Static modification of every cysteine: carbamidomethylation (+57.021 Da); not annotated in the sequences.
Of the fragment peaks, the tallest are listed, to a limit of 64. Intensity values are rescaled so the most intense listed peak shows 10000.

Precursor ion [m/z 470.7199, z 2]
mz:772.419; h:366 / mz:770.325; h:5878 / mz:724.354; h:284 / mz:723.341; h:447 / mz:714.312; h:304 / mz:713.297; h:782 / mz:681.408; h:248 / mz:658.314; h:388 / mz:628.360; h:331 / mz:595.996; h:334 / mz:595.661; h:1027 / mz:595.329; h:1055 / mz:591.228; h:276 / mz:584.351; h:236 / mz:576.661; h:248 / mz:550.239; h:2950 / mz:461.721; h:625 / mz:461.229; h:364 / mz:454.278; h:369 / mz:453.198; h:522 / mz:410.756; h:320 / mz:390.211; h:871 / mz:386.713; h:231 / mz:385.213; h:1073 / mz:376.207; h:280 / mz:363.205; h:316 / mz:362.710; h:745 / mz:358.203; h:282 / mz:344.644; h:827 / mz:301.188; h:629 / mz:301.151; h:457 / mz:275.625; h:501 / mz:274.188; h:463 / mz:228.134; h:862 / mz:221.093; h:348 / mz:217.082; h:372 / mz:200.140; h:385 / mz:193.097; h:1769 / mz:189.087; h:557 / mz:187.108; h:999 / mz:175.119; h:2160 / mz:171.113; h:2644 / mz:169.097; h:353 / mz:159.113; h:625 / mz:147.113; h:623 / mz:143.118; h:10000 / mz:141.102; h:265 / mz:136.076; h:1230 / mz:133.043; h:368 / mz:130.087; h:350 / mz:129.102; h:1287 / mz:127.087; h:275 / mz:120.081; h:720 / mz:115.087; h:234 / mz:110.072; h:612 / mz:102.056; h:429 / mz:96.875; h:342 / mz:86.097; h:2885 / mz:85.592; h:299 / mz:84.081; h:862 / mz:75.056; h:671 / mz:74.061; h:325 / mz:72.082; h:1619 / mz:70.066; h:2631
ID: GIGYCSQR
ID confidence: high
PTMs: only the fixed ones; Calculated monoisotopic mass: 939.4233 Da; Precursor mass error: +2.1 ppm; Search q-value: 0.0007
Peak labels: y1 = 175.119; y3 = 390.211; y4 = 550.239; y4^2 = 275.625; y5 = 713.297; y6 = 770.325; b2 = 171.113; b3 = 228.134; a2 = 143.118; a3 = 200.140; GY-CO internal = 193.097; GY internal = 221.093; immonium L/I = 86.097; immonium C(cam) = 133.043; immonium Y = 136.076

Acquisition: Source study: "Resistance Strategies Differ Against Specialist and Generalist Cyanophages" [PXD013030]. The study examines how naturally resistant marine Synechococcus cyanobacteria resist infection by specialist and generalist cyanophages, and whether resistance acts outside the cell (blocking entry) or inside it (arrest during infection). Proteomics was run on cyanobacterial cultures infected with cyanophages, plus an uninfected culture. Recorded for this sample: organism: Synechococcus; treatment: cyanophage infection. Digestion was done with trypsin. Acquisition: HCD on Q Exactive.